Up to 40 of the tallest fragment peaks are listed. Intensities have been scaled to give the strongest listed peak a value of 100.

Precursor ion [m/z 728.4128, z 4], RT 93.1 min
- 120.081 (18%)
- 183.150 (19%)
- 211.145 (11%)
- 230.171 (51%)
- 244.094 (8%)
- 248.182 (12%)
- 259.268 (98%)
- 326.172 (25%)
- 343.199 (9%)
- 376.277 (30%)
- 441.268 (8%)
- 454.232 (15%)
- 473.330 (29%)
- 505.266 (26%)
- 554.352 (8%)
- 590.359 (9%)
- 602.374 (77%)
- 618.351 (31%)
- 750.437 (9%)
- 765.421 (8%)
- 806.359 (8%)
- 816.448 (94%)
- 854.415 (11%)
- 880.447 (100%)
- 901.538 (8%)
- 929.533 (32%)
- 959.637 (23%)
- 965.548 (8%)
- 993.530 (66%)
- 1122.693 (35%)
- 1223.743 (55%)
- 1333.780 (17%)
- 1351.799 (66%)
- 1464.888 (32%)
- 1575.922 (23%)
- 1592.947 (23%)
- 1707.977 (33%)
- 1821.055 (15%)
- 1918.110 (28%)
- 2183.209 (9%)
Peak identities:
| m/z | ion |
|---|---|
| 880.45 | b5 |
| 816.45 | b5-CH4SO |
| 602.37 | y3 |
| 1351.80 | y7 |
| 993.53 | b6 |
| 1223.74 | y6 |
| 230.17 | whole tag |
| 1122.69 | y5 |
| 1707.98 | y10 |
| 929.53 | b6-CH4SO |
| 1464.89 | y8 |
| 618.35 | b3 |
| 376.28 | y1 |
| 1918.11 | y12 |
| 505.27 | b2 |
| 326.17 | internal DLP |
| 959.64 | y4 |
| 1592.95 | y9 |
| 1575.92 | y9-NH3 |
| 183.15 | internal LP-CO |
| 120.08 | F immonium |
| 454.23 | internal PLDQ |
| 1821.06 | y11 |
| 211.15 | internal LP |
| 590.36 | a3 |
| 343.20 | internal LQT |
| 750.44 | internal QTYK[+229.1629] |
| 441.27 | b2-CH4SO |
| 244.09 | internal DQ |
| 554.35 | b3-CH4SO |
| 765.42 | b4 |
Best candidate: [+229.1629]-M[+15.9949]QLFDLPLDQLQTYK[+229.1629]PEK[+229.1629]
How sure: 99%
Chemical formula: C125[13C]12H219N26[15N]3O37S; Explained intensity: 83%; Cleavages seen: 15 of 17; Neutral mass: 2909.622 Da

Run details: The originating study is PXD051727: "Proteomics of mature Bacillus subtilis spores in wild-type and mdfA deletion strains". Taxon: Bacillus subtilis PY79. Sample conditions: strain: PY79; material: mature spores; extract: high pH reversed-phase peptide fraction; fraction: 6. Digestion enzyme: trypsin. Instrument used: Orbitrap Fusion.